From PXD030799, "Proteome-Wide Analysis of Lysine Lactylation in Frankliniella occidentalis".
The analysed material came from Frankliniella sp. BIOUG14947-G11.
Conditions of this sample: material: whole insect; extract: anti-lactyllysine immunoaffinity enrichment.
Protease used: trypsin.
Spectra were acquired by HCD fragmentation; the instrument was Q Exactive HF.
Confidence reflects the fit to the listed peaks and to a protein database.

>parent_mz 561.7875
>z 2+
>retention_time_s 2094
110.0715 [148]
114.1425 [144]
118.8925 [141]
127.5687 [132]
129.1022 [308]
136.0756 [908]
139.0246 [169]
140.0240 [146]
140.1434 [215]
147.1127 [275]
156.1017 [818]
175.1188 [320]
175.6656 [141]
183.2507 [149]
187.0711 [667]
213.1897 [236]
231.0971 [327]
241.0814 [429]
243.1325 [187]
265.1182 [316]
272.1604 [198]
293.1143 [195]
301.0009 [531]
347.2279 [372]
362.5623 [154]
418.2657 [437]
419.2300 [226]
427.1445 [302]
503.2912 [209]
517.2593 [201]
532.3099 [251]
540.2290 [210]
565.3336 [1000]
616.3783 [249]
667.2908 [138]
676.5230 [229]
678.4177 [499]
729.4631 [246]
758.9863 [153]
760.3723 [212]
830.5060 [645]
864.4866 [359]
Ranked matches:
* EEGEIFAK[Lactyl]K - leaning
Observed mass: 1121.560 Da
Interpreted peaks:
y1 147.1127
y2 347.2279
y3 418.2657
y4 565.3336
y5 678.4177
y7 864.4866
y1-H2O 129.1022
b2-H2O 241.0814
b4-H2O 427.1445
b5-H2O 540.2290
a2 231.0971
internal FAK[Lactyl] 419.2300
internal IFAK[Lactyl] 532.3099